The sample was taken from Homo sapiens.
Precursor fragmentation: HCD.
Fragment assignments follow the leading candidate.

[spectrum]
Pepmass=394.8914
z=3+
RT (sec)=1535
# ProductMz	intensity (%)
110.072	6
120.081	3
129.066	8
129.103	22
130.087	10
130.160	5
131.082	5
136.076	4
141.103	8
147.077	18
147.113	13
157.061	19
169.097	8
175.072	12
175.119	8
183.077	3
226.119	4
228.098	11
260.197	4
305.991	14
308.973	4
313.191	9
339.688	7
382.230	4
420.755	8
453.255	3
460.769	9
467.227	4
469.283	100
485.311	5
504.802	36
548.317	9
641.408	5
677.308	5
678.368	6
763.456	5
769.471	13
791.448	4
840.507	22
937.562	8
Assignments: 147.113 -> y1 +K | 260.197 -> y2 +L | 485.311 -> y4 +PQ | 641.408 -> y5 +R | 769.471 -> y6 +Q | 840.507 -> y7 +A | 420.755 -> y7++ | 937.562 -> y8 +P | 469.283 -> y8++ | 313.191 -> y8+++ | 504.802 -> y9++ +A | 548.317 -> y10++ +S | 175.072 -> b2 +SS | 129.103 -> y1-H2O | 130.087 -> y1-NH3 | 460.769 -> y8-NH3++ | 157.061 -> b2-H2O | 228.098 -> b3-H2O | 147.077 -> a2 | 141.103 -> internal AP-CO | 169.097 -> internal AP | 226.119 -> internal PQ | 453.255 -> internal PAQR | 678.368 -> internal PAQRPQ
Shortlist:
#1 SSAPAQRPQLK (prob. 0.99)
Modifications: none
Precursor mass error: +0.6 ppm
From protein: Protein phosphatase 1 regulatory subunit 15A (PPP1R15A, O75807)
Location: 290-300
Protein's organism: Homo sapiens
Measured neutral mass: 1181.652 Da